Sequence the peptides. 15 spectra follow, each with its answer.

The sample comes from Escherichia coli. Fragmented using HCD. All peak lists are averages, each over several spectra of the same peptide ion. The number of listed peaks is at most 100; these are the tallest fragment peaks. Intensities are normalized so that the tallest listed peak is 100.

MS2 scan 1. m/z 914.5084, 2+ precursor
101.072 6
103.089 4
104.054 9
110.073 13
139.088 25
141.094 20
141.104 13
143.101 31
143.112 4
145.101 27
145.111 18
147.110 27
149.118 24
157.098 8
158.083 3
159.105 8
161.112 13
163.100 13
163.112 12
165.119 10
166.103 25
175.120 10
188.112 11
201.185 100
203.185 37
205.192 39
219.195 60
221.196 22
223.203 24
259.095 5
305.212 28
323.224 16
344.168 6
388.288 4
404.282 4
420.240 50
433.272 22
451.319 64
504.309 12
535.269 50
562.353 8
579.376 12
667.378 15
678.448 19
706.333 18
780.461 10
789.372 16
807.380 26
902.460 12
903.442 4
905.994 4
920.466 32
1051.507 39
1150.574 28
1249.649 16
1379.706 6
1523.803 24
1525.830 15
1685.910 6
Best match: (+304.21)-DDGNTIMVVQK(+304.21) (almost certain)
Calculated mass: 1827.0022 Da
Explained intensity: 37%
Fragment matches:
451.319: y1
579.376: y2
678.448: y3
420.240: b1
535.269: b2
706.333: b4
807.380: b5
920.466: b6
1051.507: b7
1150.574: b8
1249.649: b9
562.353: y2-NH3
789.372: b5-H2O
902.460: b6-H2O
903.442: b6-NH3
905.994: precursor-NH3++
101.072: immonium Q
104.054: immonium M
305.212: whole tag

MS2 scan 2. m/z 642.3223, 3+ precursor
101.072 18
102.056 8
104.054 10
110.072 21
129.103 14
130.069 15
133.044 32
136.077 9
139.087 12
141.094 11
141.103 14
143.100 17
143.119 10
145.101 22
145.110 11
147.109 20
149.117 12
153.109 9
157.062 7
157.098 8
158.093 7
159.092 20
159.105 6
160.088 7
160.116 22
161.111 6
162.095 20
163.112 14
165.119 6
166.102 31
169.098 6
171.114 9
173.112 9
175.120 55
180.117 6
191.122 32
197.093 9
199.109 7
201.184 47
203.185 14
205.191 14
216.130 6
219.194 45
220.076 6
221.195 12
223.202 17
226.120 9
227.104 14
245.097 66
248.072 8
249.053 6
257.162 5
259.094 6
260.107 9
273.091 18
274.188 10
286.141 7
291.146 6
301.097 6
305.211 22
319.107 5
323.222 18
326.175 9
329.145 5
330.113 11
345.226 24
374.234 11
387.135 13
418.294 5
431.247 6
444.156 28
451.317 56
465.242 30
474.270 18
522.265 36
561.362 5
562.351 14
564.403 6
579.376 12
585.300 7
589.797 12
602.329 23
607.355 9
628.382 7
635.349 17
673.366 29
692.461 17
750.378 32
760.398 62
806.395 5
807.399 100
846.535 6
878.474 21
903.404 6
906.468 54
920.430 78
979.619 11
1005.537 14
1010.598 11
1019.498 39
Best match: (+304.21)-C(+57.02)GLDGVVC(+57.02)SAQEAVR (almost certain)
Calculated mass: 1923.9449 Da
Explained intensity: 44%
Fragment matches:
175.120: y1
274.188: y2
345.226: y3
474.270: y4
602.329: y5
673.366: y6
760.398: y7
920.430: y8
1019.498: y9
465.242: b1
522.265: b2
635.349: b3
750.378: b4
807.399: b5
906.468: b6
1005.537: b7
158.093: y1-NH3
257.162: y2-NH3
585.300: y5-NH3
903.404: y8-NH3
607.355: a3
878.474: a6
286.141: int(GLD)
301.097: int(C(+57.02)SA-H2O)
319.107: int(C(+57.02)SA)
329.145: int(AQE)
101.072: immonium Q
102.056: immonium E
133.044: immonium C(cam)
305.211: whole tag

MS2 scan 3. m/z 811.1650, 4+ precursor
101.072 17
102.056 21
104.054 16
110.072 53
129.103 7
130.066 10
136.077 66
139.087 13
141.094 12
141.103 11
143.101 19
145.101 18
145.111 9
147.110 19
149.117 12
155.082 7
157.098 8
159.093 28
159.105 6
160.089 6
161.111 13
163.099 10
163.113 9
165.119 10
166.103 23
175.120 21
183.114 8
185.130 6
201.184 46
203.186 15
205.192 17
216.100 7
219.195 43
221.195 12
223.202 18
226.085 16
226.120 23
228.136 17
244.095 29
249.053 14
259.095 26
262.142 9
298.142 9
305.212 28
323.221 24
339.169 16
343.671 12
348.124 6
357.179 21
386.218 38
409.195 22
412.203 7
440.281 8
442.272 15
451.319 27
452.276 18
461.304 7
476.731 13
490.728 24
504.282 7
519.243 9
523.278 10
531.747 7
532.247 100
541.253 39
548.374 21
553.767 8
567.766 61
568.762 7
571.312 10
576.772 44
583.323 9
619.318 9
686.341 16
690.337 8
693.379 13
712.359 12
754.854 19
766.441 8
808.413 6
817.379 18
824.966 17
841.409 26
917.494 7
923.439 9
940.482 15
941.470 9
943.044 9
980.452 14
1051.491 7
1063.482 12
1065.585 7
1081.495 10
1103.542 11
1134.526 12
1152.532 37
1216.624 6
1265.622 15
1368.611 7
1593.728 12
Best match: (+304.21)-FMEEVYLK(+304.21)PQWMQDDGIHPNR (almost certain)
Calculated mass: 3240.6310 Da
Explained intensity: 29%
Fragment matches:
175.120: y1
386.218: y3
523.278: y4
262.142: y4++
693.379: y6
808.413: y7
923.439: y8
1051.491: y9
1368.611: y11
1593.728: y13
1265.622: y18++
452.276: b1
583.323: b2
712.359: b3
841.409: b4
940.482: b5
1103.542: b6
1216.624: b7
824.966: b8++
412.203: int(PQW)
101.072: immonium Q
102.056: immonium E
104.054: immonium M
110.072: immonium H
136.077: immonium Y
159.093: immonium W
305.212: whole tag
941.470: b5 M+1

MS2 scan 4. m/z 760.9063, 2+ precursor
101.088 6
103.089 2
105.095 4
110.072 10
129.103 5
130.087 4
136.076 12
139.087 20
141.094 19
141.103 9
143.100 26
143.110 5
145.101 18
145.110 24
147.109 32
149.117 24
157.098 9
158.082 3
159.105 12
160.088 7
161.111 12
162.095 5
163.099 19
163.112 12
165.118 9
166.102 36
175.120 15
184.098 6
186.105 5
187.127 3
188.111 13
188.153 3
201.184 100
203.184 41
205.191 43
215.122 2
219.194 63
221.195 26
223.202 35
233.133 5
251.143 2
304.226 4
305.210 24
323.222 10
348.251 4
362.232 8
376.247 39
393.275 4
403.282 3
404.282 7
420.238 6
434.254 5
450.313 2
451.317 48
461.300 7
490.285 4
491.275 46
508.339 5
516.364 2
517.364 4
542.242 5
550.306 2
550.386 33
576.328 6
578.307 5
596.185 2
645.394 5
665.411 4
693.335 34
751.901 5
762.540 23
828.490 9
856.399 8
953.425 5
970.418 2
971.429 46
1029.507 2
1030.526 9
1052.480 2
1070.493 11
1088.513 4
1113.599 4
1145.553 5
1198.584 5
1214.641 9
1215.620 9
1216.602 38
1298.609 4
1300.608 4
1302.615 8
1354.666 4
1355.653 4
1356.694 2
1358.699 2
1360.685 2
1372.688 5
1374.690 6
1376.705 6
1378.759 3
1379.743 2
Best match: (+304.21)-ADSDYDVK(+304.21) (almost certain)
Calculated mass: 1519.7980 Da
Explained intensity: 26%
Fragment matches:
451.317: y1
550.386: y2
665.411: y3
1030.526: y6
1145.553: y7
376.247: b1
491.275: b2
578.307: b3
693.335: b4
856.399: b5
971.429: b6
1070.493: b7
1052.480: b7-H2O
348.251: a1
550.306: a3
751.901: precursor-H2O++
136.076: immonium Y
305.210: whole tag

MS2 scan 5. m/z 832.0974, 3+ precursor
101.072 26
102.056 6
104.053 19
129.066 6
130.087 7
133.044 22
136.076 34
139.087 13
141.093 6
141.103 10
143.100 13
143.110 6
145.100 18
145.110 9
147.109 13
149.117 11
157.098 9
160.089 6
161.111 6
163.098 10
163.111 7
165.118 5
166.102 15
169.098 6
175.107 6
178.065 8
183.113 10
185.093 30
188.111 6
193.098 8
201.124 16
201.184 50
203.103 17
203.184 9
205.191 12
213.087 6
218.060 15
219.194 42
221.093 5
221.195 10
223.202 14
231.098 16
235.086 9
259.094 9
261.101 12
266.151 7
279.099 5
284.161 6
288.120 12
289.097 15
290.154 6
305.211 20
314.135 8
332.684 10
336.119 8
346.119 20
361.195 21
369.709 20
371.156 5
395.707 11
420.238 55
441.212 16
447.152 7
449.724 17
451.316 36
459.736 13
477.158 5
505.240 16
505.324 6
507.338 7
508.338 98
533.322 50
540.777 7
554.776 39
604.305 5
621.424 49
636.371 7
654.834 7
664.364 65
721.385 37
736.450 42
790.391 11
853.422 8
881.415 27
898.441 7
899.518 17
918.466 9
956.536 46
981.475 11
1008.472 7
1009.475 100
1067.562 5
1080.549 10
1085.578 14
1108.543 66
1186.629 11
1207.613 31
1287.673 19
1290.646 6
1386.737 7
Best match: (+304.21)-DLMGC(+57.02)QVVTTEGYDLGK(+304.21) (almost certain)
Calculated mass: 2493.2705 Da
Explained intensity: 66%
Fragment matches:
451.316: y1
508.338: y2
621.424: y3
736.450: y4
899.518: y5
956.536: y6
1085.578: y7
1186.629: y8
1287.673: y9
1386.737: y10
981.475: y15++
420.238: b1
533.322: b2
664.364: b3
721.385: b4
881.415: b5
1009.475: b6
1108.543: b7
1207.613: b8
1067.562: y7-H2O
1290.646: b9-H2O
505.324: a2
636.371: a3
853.422: a5
1080.549: a7
175.107: int(TT-CO)
183.113: int(VT-H2O)
185.093: int(TT-H2O)
193.098: int(GY-CO)
201.124: int(VT)
203.103: int(TT)
213.087: int(TE-H2O)
218.060: int(GC(+57.02))
221.093: int(GY)
231.098: int(TE)
261.101: int(C(+57.02)Q-CO)
279.099: int(YD)
288.120: int(TEG)
289.097: int(C(+57.02)Q)
336.119: int(GYD)
346.119: int(GC(+57.02)Q)
477.158: int(MGC(+57.02)Q)
101.072: immonium Q
102.056: immonium E
104.053: immonium M
133.044: immonium C(cam)
136.076: immonium Y
305.211: whole tag

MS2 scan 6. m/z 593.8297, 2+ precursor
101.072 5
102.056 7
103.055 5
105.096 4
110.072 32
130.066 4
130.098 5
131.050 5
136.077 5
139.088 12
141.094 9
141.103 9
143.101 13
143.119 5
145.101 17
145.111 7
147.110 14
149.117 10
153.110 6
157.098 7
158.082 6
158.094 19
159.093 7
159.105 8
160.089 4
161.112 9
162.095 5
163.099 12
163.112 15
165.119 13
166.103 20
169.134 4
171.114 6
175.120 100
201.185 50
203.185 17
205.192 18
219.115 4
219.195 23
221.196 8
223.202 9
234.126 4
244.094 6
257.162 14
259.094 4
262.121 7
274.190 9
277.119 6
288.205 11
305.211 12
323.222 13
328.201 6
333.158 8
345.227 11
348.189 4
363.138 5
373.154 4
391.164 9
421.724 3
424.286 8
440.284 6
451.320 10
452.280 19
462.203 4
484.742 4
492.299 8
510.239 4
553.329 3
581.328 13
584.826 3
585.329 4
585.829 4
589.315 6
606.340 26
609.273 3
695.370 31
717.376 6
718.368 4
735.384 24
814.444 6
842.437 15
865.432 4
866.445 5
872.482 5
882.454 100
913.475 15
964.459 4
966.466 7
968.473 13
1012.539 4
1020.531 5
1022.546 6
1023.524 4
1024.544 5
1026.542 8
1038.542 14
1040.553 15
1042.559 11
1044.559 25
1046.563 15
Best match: (+304.21)-FENFAVR (almost certain)
Calculated mass: 1185.6449 Da
Explained intensity: 35%
Fragment matches:
175.120: y1
274.190: y2
345.227: y3
492.299: y4
606.340: y5
735.384: y6
452.280: b1
581.328: b2
695.370: b3
842.437: b4
913.475: b5
1012.539: b6
158.094: y1-NH3
257.162: y2-NH3
328.201: y3-NH3
589.315: y5-NH3
717.376: y6-H2O
424.286: a1
553.329: a2
814.444: a4
584.826: precursor-H2O++
333.158: int(NFA)
373.154: int(ENF-H2O)
391.164: int(ENF)
462.203: int(ENFA)
102.056: immonium E
305.211: whole tag
585.329: precursor-H2O++ M+1
585.829: precursor-H2O++ M+2
718.368: y6-H2O M+1

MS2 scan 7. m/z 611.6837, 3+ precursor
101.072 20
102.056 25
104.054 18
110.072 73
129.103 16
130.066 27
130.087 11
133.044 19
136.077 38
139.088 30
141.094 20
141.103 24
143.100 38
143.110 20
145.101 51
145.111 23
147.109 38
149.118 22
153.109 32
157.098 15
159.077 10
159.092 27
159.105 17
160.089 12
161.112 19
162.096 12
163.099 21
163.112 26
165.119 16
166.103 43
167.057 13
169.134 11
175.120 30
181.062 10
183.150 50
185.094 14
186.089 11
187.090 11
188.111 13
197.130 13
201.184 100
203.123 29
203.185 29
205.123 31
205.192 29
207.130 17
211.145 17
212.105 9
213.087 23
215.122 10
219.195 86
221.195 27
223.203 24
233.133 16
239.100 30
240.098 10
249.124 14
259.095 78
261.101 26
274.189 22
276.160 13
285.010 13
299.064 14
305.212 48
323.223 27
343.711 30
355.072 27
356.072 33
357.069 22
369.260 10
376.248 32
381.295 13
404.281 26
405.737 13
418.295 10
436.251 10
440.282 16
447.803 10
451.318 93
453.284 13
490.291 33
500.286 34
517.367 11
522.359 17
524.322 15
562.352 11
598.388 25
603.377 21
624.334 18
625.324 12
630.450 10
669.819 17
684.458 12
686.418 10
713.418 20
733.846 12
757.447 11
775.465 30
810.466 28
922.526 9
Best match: (+304.21)-ANLTAFTPDFK(+304.21) (highly likely)
Calculated mass: 1832.0294 Da
Explained intensity: 16%
Fragment matches:
451.318: y1
598.388: y2
713.418: y3
810.466: y4
405.737: y4++
376.248: b1
490.291: b2
603.377: b3
775.465: b5
922.526: b6
686.418: b4-H2O
757.447: b5-H2O
305.212: whole tag

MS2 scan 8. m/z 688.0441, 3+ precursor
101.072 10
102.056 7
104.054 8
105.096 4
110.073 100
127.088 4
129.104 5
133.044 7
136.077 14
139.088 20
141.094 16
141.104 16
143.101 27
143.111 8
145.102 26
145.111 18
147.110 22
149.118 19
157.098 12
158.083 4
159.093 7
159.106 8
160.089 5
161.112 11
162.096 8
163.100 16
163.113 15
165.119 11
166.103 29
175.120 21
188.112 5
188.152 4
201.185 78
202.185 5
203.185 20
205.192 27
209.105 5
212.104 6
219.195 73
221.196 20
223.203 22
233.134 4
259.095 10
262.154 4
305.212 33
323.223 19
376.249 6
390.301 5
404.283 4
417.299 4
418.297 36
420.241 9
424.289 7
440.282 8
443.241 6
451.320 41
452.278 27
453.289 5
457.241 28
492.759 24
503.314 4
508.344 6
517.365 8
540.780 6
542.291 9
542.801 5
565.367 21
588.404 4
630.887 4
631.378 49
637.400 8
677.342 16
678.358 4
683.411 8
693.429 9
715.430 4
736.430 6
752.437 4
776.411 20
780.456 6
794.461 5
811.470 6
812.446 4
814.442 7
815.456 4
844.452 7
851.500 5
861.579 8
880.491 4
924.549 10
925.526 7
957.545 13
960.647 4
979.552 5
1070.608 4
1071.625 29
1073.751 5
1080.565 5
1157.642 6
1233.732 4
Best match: (+304.21)-DQEVHAVVQDWK(+304.21) (almost certain)
Calculated mass: 2061.1105 Da
Explained intensity: 24%
Fragment matches:
451.320: y1
637.400: y2
752.437: y3
880.491: y4
979.552: y5
420.241: b1
677.342: b3
776.411: b4
457.241: b5++
492.759: b6++
542.291: b7++
101.072: immonium Q
102.056: immonium E
110.073: immonium H
159.093: immonium W
305.212: whole tag
542.801: b7++ M+1

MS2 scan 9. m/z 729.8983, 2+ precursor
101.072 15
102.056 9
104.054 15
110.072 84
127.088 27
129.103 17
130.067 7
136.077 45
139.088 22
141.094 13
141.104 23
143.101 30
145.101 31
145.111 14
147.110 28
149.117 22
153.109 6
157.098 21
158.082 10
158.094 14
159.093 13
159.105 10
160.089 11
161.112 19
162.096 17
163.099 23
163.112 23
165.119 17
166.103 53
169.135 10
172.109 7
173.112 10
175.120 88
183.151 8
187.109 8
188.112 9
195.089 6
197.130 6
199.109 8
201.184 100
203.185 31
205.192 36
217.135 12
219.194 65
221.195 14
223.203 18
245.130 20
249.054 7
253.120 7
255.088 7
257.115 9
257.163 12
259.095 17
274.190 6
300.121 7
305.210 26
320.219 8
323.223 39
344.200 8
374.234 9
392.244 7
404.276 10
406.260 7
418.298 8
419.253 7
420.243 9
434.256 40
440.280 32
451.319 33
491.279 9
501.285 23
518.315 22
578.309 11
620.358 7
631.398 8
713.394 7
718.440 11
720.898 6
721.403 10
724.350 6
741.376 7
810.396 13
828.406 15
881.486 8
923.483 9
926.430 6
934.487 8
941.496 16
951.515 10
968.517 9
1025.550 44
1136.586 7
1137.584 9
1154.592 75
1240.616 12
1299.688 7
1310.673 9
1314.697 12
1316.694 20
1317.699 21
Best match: (+304.21)-EGSYSLPFVR (almost certain)
Calculated mass: 1457.7821 Da
Explained intensity: 26%
Fragment matches:
175.120: y1
274.190: y2
518.315: y4
631.398: y5
718.440: y6
881.486: y7
968.517: y8
1025.550: y9
434.256: b1
491.279: b2
578.309: b3
741.376: b4
828.406: b5
941.496: b6
158.094: y1-NH3
257.163: y2-NH3
501.285: y4-NH3
951.515: y8-NH3
810.396: b5-H2O
923.483: b6-H2O
406.260: a1
720.898: precursor-H2O++
721.403: precursor-NH3++
344.200: int(PFV)
102.056: immonium E
136.077: immonium Y
305.210: whole tag

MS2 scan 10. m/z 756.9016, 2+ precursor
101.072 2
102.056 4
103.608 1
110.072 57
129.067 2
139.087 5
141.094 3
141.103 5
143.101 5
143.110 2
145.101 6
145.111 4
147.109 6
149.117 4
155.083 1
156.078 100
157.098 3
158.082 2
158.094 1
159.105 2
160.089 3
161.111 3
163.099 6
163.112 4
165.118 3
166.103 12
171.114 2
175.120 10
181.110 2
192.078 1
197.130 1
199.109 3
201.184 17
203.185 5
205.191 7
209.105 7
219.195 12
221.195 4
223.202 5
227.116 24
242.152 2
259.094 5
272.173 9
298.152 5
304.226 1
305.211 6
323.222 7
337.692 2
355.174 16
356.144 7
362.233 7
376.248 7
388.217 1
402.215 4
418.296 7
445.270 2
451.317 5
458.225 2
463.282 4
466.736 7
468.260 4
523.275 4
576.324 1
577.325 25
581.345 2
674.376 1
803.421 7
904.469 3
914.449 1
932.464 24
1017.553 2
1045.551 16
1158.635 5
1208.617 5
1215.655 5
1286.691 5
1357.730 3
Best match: (+304.21)-GTNPEELIGAAH (almost certain)
Calculated mass: 1511.7887 Da
Explained intensity: 62%
Fragment matches:
156.078: y1
227.116: y2
298.152: y3
355.174: y4
468.260: y5
581.345: y6
362.233: b1
463.282: b2
577.325: b3
674.376: b4
803.421: b5
932.464: b6
1045.551: b7
1158.635: b8
1215.655: b9
1286.691: b10
1357.730: b11
209.105: y2-H2O
445.270: b2-H2O
914.449: b6-H2O
904.469: a6
1017.553: a7
101.072: int(GA-CO)
129.067: int(GA)
171.114: int(IG)
242.152: int(IGA)
259.094: int(EE)
356.144: int(PEE)
102.056: immonium E
110.072: immonium H
305.211: whole tag

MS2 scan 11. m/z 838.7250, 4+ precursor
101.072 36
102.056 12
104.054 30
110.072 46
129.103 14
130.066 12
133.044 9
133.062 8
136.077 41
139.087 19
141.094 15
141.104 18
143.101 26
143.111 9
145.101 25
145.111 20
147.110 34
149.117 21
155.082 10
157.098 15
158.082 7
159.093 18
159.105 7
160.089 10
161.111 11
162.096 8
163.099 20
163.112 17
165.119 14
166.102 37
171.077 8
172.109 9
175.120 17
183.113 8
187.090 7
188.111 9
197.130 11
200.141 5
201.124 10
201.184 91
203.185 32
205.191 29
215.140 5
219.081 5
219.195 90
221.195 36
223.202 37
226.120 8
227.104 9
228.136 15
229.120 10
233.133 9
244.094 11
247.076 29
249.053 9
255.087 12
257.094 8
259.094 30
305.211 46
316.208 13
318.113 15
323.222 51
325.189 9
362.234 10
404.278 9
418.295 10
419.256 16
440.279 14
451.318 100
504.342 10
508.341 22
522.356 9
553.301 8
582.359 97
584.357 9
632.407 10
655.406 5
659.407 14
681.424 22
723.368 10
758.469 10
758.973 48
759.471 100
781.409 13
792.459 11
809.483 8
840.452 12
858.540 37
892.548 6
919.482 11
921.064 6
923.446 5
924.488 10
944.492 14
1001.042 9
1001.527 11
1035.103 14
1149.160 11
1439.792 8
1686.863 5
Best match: (+304.21)-GGLVQVPEK(+304.21)PGLGVEIDMDQVMK(+304.21) (almost certain)
Calculated mass: 3350.8710 Da
Explained intensity: 35%
Fragment matches:
451.318: y1
582.359: y2
681.424: y3
809.483: y4
924.488: y5
362.234: b1
419.256: b2
759.471: b5
858.540: b6
758.973: b9++
892.548: b12++
921.064: b13++
1035.103: b15++
1149.160: b17++
792.459: y4-NH3
504.342: a3
228.136: int(GLG)
325.189: int(QVP)
553.301: int(PGLGVE)
659.407: int(PEK(+304.21))
758.469: int(VPEK(+304.21))
101.072: immonium Q
102.056: immonium E
104.054: immonium M
305.211: whole tag

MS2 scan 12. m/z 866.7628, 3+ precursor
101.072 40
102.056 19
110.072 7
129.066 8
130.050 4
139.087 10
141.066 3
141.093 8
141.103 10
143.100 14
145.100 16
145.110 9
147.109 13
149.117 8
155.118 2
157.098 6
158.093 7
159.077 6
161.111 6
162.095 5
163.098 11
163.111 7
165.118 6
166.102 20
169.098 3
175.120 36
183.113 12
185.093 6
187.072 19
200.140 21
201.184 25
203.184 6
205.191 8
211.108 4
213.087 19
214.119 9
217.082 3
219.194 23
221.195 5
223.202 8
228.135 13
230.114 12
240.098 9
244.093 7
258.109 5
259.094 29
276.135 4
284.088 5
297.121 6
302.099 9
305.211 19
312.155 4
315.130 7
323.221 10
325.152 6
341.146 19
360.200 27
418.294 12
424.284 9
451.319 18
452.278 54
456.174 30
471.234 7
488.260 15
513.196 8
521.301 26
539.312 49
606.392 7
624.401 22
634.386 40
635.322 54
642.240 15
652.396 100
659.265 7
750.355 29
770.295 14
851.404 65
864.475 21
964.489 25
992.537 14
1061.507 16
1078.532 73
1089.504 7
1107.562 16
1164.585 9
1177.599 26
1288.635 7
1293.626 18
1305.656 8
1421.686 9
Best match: (+304.21)-FSLPDQDGEQVNLTDFQGQR (almost certain)
Calculated mass: 2597.2665 Da
Explained intensity: 74%
Fragment matches:
175.120: y1
360.200: y3
488.260: y4
635.322: y5
750.355: y6
851.404: y7
964.489: y8
1078.532: y9
1177.599: y10
1305.656: y11
452.278: b1
539.312: b2
652.396: b3
864.475: b5
992.537: b6
1107.562: b7
1164.585: b8
1293.626: b9
1421.686: b10
158.093: y1-NH3
471.234: y4-NH3
1061.507: y9-NH3
1288.635: y11-NH3
521.301: b2-H2O
634.386: b3-H2O
424.284: a1
624.401: a3
159.077: int(GE-CO)
185.093: int(PD-CO)
187.072: int(GE)
200.140: int(QV-CO)
213.087: int(PD)
214.119: int(VN)
217.082: int(TD)
228.135: int(QV)
230.114: int(EQ-CO)
240.098: int(EQ-H2O)
244.093: int(DQ)
258.109: int(EQ)
276.135: int(FQ)
284.088: int(DGE-H2O)
297.121: int(GEQ-H2O)
302.099: int(DGE)
315.130: int(GEQ)
341.146: int(PDQ)
456.174: int(PDQD)
513.196: int(PDQDG)
642.240: int(PDQDGE)
101.072: immonium Q
102.056: immonium E
305.211: whole tag

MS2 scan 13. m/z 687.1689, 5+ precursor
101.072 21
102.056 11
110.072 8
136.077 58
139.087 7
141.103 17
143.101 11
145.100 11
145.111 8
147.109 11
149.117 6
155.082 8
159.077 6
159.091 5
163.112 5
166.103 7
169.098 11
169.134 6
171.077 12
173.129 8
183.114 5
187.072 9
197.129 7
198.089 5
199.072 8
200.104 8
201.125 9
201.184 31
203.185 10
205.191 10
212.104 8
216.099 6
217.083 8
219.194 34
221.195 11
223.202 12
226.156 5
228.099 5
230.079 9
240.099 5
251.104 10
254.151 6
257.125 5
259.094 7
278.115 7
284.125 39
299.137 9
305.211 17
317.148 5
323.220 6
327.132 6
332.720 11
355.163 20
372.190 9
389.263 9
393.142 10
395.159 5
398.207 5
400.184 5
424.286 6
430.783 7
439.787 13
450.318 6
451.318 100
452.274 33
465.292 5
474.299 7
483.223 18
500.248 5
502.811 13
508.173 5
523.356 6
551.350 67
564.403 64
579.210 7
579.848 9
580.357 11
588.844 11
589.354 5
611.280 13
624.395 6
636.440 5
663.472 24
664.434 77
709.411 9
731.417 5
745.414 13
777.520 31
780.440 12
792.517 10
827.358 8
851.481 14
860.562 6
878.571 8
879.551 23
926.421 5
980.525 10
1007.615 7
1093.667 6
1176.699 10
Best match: (+304.21)-FVLLTSGATVADYNDAPADAQQSEVLK(+304.21) (almost certain)
Calculated mass: 3430.8081 Da
Explained intensity: 60%
Fragment matches:
451.318: y1
564.403: y2
663.472: y3
792.517: y4
879.551: y5
1007.615: y6
745.414: y11++
551.350: b2
664.434: b3
777.520: b4
878.571: b5
1093.667: b8
860.562: b5-H2O
1176.699: b9-H2O
424.286: a1
523.356: a2
636.440: a3
141.103: int(AP-CO)
159.077: int(AD-CO)
169.098: int(AP)
173.129: int(TV-CO)
183.114: int(TV-H2O)
187.072: int(AD)
198.089: int(QS-H2O)
199.072: int(SE-H2O)
200.104: int(AQ)
201.125: int(TV)
216.099: int(QS)
217.083: int(SE)
230.079: int(ND)
257.125: int(QQ)
278.115: int(YN)
284.125: int(DAP)
317.148: int(TSGA)
355.163: int(DAPA)
393.142: int(DYN)
483.223: int(PADAQ)
508.173: int(DYND)
611.280: int(PADAQQ)
101.072: immonium Q
102.056: immonium E
136.077: immonium Y
305.211: whole tag

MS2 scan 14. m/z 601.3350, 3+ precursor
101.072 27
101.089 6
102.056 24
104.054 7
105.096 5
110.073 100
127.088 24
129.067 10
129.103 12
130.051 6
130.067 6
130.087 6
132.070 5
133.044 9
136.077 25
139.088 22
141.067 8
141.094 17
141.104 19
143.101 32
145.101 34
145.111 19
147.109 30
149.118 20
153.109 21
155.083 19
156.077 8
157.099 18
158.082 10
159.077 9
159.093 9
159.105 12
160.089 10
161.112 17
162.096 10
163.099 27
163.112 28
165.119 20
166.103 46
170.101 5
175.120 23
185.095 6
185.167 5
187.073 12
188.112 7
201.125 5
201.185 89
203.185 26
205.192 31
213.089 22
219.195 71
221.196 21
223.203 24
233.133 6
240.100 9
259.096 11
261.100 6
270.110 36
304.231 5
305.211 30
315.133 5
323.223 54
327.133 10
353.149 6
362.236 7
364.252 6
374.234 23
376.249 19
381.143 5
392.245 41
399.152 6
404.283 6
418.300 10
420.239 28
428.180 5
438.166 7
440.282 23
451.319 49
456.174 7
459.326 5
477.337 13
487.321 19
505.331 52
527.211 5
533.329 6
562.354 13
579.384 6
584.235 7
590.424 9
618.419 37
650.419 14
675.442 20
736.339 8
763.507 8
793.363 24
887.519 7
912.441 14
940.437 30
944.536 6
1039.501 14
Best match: (+304.21)-DSNDGFVIAQK(+304.21) (almost certain)
Calculated mass: 1800.9831 Da
Explained intensity: 20%
Fragment matches:
451.319: y1
579.384: y2
650.419: y3
763.507: y4
505.331: y6++
420.239: b1
736.339: b4
793.363: b5
940.437: b6
1039.501: b7
562.354: y2-NH3
392.245: a1
912.441: a6
101.072: immonium Q
305.211: whole tag

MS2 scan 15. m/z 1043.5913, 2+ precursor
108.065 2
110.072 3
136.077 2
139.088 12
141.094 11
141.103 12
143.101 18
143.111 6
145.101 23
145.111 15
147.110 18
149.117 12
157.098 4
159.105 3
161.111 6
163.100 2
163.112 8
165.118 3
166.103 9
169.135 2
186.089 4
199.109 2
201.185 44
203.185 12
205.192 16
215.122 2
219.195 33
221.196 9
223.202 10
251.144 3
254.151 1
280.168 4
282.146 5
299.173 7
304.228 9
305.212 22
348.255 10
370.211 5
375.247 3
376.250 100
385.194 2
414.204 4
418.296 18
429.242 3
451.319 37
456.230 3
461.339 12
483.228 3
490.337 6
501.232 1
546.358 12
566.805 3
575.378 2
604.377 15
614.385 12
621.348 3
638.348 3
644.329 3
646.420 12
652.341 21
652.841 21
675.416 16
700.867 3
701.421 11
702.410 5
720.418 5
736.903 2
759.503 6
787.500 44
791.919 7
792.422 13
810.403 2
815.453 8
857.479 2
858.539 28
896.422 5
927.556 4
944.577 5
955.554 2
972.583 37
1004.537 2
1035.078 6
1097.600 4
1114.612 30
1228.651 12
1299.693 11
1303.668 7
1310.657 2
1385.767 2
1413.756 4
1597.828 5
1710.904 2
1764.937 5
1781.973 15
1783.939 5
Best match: (+304.21)-AINALANPTTNSYK(+304.21) (almost certain)
Calculated mass: 2085.1680 Da
Explained intensity: 44%
Fragment matches:
451.319: y1
614.385: y2
701.421: y3
815.453: y4
1114.612: y7
1228.651: y8
1299.693: y9
1597.828: y12
1710.904: y13
376.250: b1
787.500: b5
858.539: b6
972.583: b7
1385.767: b11
1097.600: y7-NH3
955.554: b7-NH3
348.255: a1
461.339: a2
575.378: a3
759.503: a5
944.577: a7
1035.078: precursor-NH3++
299.173: int(INA)
370.211: int(NALA)
414.204: int(NPTT)
501.232: int(PTTNS)
136.077: immonium Y
305.212: whole tag